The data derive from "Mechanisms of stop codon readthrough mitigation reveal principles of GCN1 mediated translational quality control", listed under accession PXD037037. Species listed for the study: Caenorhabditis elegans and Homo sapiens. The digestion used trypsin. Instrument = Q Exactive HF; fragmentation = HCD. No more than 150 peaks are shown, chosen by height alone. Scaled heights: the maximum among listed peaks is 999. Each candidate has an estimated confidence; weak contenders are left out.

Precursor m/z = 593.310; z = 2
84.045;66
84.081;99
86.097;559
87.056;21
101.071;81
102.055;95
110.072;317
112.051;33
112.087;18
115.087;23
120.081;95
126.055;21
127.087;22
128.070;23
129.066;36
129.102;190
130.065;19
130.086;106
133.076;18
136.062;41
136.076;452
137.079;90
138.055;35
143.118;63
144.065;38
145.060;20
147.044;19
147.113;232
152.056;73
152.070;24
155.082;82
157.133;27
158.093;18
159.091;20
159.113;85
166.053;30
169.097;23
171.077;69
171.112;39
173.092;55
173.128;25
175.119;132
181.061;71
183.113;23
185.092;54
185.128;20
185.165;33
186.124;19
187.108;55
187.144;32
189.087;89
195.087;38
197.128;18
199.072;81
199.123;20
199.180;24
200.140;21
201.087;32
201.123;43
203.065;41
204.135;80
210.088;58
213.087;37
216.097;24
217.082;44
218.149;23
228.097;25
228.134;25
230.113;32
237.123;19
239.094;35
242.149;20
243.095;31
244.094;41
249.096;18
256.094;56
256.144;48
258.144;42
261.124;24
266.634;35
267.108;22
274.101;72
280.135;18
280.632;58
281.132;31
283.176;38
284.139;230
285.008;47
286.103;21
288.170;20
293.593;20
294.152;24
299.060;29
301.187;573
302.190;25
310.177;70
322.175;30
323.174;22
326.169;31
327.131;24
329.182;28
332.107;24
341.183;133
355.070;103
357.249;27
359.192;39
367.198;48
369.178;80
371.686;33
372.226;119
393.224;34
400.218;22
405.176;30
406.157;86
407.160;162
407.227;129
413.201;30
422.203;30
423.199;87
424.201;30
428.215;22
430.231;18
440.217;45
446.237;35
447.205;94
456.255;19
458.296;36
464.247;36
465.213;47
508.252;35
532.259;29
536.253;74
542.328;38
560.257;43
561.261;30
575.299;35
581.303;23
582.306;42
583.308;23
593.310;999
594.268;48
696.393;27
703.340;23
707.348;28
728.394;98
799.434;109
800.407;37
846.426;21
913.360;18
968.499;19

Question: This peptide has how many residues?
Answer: Length: 13 residues.

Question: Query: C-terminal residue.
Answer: The residue is lysine (K).

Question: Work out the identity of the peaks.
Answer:
mz,ion
147.11,y1 +K
204.14,y2 +G
301.19,y3 +P
372.23,y4 +A
542.33,y6 +GL
728.39,y8 +GE
799.43,y9 +A
400.22,y9 2+
217.08,b2 +ES
274.10,b3 +G
129.10,y1-H2O
130.09,y1-NH3
186.12,y2-H2O
187.11,y2-NH3
283.18,y3-H2O
199.07,b2-H2O
256.09,b3-H2O
369.18,b4-H2O
440.22,b5-H2O
102.06,a1
189.09,a2
593.31,parent 2+
242.15,internal GLA
244.09,internal GEG
258.14,internal SGL
329.18,internal SGLA
84.05,imm E-H2O
84.08,imm K-NH3
86.10,imm L/I
302.19,y3 13C

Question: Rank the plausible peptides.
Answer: ESGLAGEGLAPGK
Probability: 99%
Close rivals: nothing close

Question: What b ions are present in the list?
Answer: b2 and b3.

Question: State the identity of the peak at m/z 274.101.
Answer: For m/z 274.101, the assignment is b3: the first 3 residues (ESG), charge 1+.

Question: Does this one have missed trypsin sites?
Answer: None were missed.

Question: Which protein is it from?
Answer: 32 kDa GBP (lec-2, Q20684, Caenorhabditis elegans), residues 1118 to 1130.